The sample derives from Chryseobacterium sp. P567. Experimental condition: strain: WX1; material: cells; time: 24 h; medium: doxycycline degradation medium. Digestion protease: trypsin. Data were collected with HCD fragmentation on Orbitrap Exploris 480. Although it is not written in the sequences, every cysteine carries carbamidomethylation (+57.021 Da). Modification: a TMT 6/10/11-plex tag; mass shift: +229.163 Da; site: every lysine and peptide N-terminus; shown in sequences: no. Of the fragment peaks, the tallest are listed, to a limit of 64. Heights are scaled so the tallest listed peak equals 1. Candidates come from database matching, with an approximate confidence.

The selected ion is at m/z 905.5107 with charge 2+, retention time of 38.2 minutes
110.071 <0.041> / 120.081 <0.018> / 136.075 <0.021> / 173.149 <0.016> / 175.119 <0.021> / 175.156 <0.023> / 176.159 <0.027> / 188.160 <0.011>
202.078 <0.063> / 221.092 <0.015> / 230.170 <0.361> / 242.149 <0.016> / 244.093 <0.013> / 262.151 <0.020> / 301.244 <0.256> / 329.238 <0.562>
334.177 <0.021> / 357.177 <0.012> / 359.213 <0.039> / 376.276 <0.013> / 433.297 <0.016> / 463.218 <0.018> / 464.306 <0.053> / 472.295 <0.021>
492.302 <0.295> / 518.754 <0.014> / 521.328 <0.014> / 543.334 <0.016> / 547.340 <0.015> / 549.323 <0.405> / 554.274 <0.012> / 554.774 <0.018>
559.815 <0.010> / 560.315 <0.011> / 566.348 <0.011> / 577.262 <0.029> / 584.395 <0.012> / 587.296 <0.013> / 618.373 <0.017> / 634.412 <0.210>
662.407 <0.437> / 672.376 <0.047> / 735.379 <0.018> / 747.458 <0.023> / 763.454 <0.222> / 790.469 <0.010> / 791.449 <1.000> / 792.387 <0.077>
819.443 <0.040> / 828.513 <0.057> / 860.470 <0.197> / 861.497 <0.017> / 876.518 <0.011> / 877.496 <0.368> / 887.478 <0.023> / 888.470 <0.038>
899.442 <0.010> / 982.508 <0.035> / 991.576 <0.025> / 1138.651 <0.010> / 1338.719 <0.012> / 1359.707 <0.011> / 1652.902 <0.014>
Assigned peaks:
120.08  imm F
136.08  imm Y
230.17  tag ion
359.21  b1
376.28  y1
433.30  y2
472.30  b2
543.33  b3
547.34  y3
618.37  y4
672.38  b4
791.45  a5
819.44  b5
828.51  y6
982.51  b6
991.58  y7
1138.65  y8
1338.72  y10
1359.71  b10-H2O
What it could be:
1. EIAEFYPLANGK [probable]
Mods: only the fixed ones
Elemental formula: C79[13C]8H134N16[15N]2O23
Bonds covered: 10 of 11
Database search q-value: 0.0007
Precursor neutral mass: 1809.007 Da